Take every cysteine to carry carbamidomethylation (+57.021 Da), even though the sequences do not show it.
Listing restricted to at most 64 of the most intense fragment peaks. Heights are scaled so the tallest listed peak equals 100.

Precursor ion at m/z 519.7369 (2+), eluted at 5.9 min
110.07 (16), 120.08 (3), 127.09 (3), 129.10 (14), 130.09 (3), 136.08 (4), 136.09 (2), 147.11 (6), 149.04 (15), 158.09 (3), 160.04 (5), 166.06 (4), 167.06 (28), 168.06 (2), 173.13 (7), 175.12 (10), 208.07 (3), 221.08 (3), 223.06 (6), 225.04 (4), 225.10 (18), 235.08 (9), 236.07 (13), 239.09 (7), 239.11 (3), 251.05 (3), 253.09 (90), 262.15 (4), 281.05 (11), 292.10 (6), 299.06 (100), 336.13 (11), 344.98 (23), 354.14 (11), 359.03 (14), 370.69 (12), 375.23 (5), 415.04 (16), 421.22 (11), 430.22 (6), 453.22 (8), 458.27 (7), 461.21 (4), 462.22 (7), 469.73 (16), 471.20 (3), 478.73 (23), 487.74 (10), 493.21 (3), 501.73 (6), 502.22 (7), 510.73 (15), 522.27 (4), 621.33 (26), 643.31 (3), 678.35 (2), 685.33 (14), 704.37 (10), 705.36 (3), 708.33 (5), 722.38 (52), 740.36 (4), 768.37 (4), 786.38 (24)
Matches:
1. DHTYM(+15.99)LSR, near certain, 99%
Mods: oxidation on M5; Elemental formula: C43H67N13O15S; Theoretical neutral mass: 1037.4600 Da; Precursor mass error: -0.8 ppm; Intensity explained: 46%; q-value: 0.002; Species: Dictyostelium discoideum; Neutral mass: 1037.459 Da; Order not fixed by the main ion series: none
Peak labels: 110.07 [imm(H)], 136.08 [imm(Y)], 158.09 [y1-17], 175.12 [y1], 225.10 [a2], 235.08 [b2-18], 253.09 [b2], 262.15 [y2], 336.13 [b3-18], 354.14 [b3], 375.23 [y3], 430.22 [y7-64^2], 453.22 [y7-18^2], 458.27 [y4-64], 462.22 [y7^2], 487.74 [prec-64^2], 510.73 [prec-18^2], 522.27 [y4], 621.33 [y5-64], 685.33 [y5], 722.38 [y6-64], 768.37 [y6-18], 786.38 [y6]

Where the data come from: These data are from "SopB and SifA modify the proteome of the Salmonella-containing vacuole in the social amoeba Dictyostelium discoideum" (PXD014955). Organisms in this study: Dictyostelium discoideum and Salmonella enterica subsp. enterica serovar Typhimurium str. 14028S. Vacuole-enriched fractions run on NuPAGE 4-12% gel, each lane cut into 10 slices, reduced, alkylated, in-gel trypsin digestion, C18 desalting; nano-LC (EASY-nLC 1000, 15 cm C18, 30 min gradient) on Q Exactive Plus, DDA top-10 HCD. Sample details: fraction: gel slice 7. Peptides were generated by digestion with trypsin. For these spectra the fragmentation method was HCD.